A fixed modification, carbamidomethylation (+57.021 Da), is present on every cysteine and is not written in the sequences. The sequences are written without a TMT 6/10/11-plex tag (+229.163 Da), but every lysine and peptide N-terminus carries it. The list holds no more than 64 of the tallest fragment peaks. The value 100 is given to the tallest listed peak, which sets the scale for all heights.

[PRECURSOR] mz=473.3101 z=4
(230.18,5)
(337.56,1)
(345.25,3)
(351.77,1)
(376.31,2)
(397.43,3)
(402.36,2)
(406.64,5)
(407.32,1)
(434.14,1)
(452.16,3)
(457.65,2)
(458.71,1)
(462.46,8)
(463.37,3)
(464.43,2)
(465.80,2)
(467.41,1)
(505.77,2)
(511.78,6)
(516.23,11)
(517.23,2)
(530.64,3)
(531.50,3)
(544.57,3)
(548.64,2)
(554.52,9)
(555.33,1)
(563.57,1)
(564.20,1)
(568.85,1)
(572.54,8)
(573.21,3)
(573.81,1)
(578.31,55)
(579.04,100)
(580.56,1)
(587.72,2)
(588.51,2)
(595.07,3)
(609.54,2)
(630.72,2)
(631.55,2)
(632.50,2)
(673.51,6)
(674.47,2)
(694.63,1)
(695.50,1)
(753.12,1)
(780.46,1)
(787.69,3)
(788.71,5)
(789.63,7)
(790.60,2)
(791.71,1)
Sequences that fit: {"DKTGKPISK": "good"}
PTMs: only the fixed ones
Formula: C74[13C]16H156N16[15N]4O22
Mass error: -0.4 ppm
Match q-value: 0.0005
Species: Homo sapiens
Stretches of unproven order: G4-K5, P6-K9
Peak labels:
ion	m/z
b1	345.25
y5++ or y8+++	516.23
y6++	544.57
y7++	595.07
y4	673.51

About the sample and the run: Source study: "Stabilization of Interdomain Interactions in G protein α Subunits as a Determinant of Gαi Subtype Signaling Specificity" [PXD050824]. The sample originates from Homo sapiens. The protease used was trypsin. Run on Orbitrap Fusion, fragmented with CID. Fragment tolerance: 0.5 m/z.